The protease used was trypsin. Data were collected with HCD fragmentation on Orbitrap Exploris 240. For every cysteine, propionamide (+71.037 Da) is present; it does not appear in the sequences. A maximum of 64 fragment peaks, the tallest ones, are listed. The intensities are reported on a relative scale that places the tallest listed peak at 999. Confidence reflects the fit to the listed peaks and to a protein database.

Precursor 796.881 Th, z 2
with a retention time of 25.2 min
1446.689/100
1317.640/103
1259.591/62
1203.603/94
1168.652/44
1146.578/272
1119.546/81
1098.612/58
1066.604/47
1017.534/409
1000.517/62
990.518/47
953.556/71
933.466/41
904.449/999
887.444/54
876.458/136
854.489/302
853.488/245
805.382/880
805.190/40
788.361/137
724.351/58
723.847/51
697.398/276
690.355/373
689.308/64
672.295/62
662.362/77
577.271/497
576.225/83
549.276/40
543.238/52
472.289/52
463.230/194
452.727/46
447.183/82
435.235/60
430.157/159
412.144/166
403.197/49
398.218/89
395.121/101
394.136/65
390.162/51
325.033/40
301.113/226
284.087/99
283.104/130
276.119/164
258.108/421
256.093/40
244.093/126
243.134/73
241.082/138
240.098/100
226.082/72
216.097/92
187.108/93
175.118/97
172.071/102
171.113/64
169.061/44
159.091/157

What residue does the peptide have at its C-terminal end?
Q (glutamine).

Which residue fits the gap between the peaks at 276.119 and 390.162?
The peaks are 114.043 apart, matching asparagine (N) with residue mass 114.043.

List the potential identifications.
- LGEYNIEVVEGNEQ (probable)

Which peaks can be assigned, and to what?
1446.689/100 b13
1317.640/103 b12
1259.591/62 none
1203.603/94 b11
1168.652/44 none
1146.578/272 b10
1119.546/81 none
1098.612/58 none
1066.604/47 none
1017.534/409 b9
1000.517/62 b9-17
990.518/47 none
953.556/71 none
933.466/41 none
904.449/999 none
887.444/54 none
876.458/136 none
854.489/302 none
853.488/245 none
805.382/880 none
805.190/40 none
788.361/137 p-17^2
724.351/58 none
723.847/51 none
697.398/276 none
690.355/373 b6
689.308/64 none
672.295/62 none
662.362/77 none
577.271/497 b5
576.225/83 y5
549.276/40 none
543.238/52 none
472.289/52 none
463.230/194 b4
452.727/46 none
447.183/82 y4
435.235/60 none
430.157/159 y4-17
412.144/166 none
403.197/49 none
398.218/89 none
395.121/101 none
394.136/65 none
390.162/51 y3
325.033/40 none
301.113/226 none
284.087/99 none
283.104/130 none
276.119/164 y2
258.108/421 y2-18
256.093/40 none
244.093/126 none
243.134/73 none
241.082/138 none
240.098/100 none
226.082/72 none
216.097/92 none
187.108/93 none
175.118/97 none
172.071/102 none
171.113/64 b2
169.061/44 none
159.091/157 none